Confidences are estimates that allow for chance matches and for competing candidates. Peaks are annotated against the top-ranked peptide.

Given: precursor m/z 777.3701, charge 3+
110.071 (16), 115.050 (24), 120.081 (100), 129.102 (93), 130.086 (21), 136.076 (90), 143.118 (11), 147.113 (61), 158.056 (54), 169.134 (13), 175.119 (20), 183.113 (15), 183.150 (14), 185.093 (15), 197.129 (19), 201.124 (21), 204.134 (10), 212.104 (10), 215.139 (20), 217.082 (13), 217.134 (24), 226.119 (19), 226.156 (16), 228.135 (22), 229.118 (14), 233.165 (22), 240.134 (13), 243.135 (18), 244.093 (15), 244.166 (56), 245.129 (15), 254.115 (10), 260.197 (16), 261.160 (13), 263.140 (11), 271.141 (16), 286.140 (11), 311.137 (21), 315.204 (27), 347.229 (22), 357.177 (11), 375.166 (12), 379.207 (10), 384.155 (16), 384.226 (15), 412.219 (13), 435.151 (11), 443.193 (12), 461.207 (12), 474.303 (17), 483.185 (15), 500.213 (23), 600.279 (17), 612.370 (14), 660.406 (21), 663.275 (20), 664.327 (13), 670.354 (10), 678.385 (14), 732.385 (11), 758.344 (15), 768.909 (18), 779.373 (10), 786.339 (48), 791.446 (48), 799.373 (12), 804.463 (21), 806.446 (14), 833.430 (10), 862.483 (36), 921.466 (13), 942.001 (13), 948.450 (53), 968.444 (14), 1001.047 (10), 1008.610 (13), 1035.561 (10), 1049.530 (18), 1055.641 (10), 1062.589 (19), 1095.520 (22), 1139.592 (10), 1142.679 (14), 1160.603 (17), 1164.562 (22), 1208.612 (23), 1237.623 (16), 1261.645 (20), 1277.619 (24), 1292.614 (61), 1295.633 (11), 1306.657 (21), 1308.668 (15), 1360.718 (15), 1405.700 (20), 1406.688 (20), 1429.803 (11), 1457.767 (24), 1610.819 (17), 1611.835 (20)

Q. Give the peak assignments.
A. 129.102 y1-H2O, 130.086 y1-NH3, 136.076 immonium Y, 147.113 y1, 226.156 y2-H2O, 243.135 a2, 244.093 int GAD, 244.166 y2, 286.140 int LGD, 315.204 y3, 357.177 int IGAD, 384.155 int GYY, 663.275 b6, 678.385 y6, 806.446 y7, 921.466 y8, 1049.530 y9, 1095.520 b10, 1164.562 y10, 1292.614 y12, 1405.700 y13, 1406.688 y13 isotope

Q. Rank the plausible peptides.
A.
* (+42.01)-N(+0.98)LGDGYYVIGADQDQSYLAPK (confidence 95%)

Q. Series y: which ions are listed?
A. y1, y2, y3, y6, y7, y8, y9, y10, y12 and y13.

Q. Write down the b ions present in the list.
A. b6 and b10.

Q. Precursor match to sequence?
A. Error +5.8 ppm vs. calculated m/z 777.3656.

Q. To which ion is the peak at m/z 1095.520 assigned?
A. At m/z 1095.520: b10, corresponding to the first 10 residues (NLGDGYYVIG), charge 1+.